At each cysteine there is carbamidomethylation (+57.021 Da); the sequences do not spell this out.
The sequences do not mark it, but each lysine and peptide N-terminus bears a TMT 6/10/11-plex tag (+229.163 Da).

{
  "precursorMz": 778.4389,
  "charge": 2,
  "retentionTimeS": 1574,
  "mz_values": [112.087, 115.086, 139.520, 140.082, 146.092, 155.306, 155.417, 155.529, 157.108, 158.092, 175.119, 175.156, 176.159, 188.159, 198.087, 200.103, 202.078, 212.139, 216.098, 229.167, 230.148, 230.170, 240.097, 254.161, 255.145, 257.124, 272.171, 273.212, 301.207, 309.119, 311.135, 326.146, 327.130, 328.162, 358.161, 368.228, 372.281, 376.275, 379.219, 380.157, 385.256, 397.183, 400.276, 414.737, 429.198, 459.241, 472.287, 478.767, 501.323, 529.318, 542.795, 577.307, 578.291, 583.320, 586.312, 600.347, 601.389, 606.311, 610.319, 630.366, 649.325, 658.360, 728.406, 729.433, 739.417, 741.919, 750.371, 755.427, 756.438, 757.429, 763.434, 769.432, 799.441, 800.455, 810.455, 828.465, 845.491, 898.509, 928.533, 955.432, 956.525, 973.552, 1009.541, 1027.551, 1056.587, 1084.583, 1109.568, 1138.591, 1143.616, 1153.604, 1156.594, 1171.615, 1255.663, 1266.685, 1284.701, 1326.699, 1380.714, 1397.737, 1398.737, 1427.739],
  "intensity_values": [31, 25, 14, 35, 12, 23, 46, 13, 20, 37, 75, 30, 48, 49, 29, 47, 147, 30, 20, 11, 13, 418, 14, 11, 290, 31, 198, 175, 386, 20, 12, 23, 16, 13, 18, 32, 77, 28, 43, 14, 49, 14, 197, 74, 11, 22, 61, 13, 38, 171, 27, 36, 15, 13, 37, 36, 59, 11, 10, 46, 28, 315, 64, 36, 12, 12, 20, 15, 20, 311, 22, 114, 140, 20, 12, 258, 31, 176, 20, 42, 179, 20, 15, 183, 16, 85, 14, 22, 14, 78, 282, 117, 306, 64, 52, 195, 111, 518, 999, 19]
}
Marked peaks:
imm(R-NH3) 112.087
y1-H2O 157.108
y1-NH3 158.092
y1 175.119
int. QS-H2O 198.087
int. AQ 200.103
int. QS 216.098
cleaved tag 230.170
y2-H2O 254.161
y2-NH3 255.145
int. QQ 257.124
y2 272.171
a1 273.212
b1 301.207
int. AQQ 328.162
int. VEE 358.161
y3-NH3 368.228
a2 372.281
y3 385.256
b2 400.276
int. EEVA 429.198
y4 472.287
a3 501.323
b3 529.318
y5-NH3 583.320
y5 600.347
a4 630.366
b4 658.360
y6 728.406
a5 729.433
b5-H2O 739.417
b5 757.429
p-H2O++ 769.432
y7 799.441
b6-H2O 810.455
b6 828.465
y8 898.509
a7 928.533
b7 956.525
y9-H2O 1009.541
y9 1027.551
a8 1056.587
b8 1084.583
y10-H2O 1138.591
a9 1143.616
b9-H2O 1153.604
y10 1156.594
b9 1171.615
y11 1255.663
b10-H2O 1266.685
b10 1284.701
Possible identities: {"AVEEVAQQSLPR": 0.99}
PTMs: only the fixed ones
Elemental formula: C64[13C]4H115N18[15N]O22
Matched intensity: 64%
Backbone bonds with an ion: 11 of 11
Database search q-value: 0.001

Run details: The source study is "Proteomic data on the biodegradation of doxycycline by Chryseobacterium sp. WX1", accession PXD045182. This sample is of Chryseobacterium sp. P567 origin. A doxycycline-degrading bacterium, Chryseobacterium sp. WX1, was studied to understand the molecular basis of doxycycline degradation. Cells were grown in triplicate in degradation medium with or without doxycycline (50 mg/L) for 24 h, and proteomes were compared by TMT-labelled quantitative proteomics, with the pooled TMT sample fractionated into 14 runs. Experimental condition: strain: WX1; material: cells; time: 24 h; medium: doxycycline degradation medium. Enzyme: trypsin. Fragmentation: HCD; instrument: Orbitrap Exploris 480.